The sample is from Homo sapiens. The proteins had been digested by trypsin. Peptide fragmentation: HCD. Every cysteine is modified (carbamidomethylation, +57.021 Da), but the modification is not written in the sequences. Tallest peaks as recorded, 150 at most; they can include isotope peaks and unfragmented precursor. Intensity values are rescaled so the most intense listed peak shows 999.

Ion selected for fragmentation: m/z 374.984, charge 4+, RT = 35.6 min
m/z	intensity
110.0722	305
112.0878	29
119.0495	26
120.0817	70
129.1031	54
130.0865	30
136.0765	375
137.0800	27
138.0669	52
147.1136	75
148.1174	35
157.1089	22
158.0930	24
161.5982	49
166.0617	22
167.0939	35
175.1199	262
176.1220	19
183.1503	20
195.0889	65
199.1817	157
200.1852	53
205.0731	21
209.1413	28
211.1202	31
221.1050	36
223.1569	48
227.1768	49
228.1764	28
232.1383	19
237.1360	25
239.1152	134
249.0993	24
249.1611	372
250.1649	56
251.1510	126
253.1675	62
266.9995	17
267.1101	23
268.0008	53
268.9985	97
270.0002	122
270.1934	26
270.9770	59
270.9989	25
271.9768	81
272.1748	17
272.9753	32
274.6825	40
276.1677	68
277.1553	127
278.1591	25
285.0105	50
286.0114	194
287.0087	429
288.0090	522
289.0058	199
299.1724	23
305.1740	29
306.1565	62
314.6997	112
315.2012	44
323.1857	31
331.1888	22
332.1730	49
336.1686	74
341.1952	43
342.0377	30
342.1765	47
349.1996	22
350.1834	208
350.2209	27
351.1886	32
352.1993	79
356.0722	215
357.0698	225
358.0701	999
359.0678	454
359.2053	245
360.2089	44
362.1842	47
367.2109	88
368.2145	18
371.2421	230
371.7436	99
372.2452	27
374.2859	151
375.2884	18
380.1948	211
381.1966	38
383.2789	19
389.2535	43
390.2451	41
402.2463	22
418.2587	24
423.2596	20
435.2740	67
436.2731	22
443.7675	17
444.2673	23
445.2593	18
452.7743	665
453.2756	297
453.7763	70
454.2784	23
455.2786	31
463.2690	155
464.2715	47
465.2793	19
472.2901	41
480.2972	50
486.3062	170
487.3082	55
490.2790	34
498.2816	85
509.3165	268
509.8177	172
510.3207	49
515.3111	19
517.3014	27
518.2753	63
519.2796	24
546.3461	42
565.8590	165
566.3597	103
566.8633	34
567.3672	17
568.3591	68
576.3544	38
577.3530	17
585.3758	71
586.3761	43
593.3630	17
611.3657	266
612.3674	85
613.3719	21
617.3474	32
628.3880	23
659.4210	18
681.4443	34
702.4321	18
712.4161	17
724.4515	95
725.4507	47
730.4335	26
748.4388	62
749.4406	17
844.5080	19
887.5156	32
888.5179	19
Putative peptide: KTHLLYILRPSR
Reliability: secure
Other contenders: none
Monoisotopic mass: 1495.8987 Da
Cleavages seen: 9 of 11
Protein: Dickkopf-like protein 1 (DKKL1, Q9UK85)
Species: Homo sapiens
Annotated peaks:
110.0722 → imm H
112.0878 → imm R-NH3
136.0765 → imm Y
137.0800 → imm Y iso1
157.1089 → y1-H2O
158.0930 → y1-NH3
175.1199 → y1
176.1220 → y1 iso1
232.1383 → b4-NH3++
314.6997 → y5++
315.2012 → y5++ iso1
341.1952 → y3-H2O
342.1765 → y3-NH3
349.1996 → b3-H2O
350.1834 → b3-NH3
351.1886 → b3-NH3 iso1
352.1993 → internal THL
359.2053 → y3
360.2089 → y3 iso1
367.2109 → b3
368.2145 → b3 iso1
371.2421 → y6++
371.7436 → y6++ iso1
372.2452 → y6++ iso2
383.2789 → internal ILR
423.2596 → y10+++
443.7675 → y7-H2O++
452.7743 → y7++
453.2756 → y7++ iso1
453.7763 → y7++ iso2
454.2784 → internal LRPS
463.2690 → b4-NH3
464.2715 → b4-NH3 iso1
465.2793 → b4-NH3 iso2
480.2972 → b4
498.2816 → y4-NH3
509.3165 → y8++
509.8177 → y8++ iso1
510.3207 → y8++ iso2
515.3111 → y4
546.3461 → internal YILR
565.8590 → y9++
566.3597 → y9++ iso1
566.8633 → y9++ iso2
567.3672 → y9++ iso3
576.3544 → b5-NH3
577.3530 → b5-NH3 iso1
611.3657 → y5-NH3
612.3674 → y5-NH3 iso1
613.3719 → y5-NH3 iso2
628.3880 → y5
724.4515 → y6-NH3
725.4507 → y6-NH3 iso1
887.5156 → y7-NH3
888.5179 → y7-NH3 iso1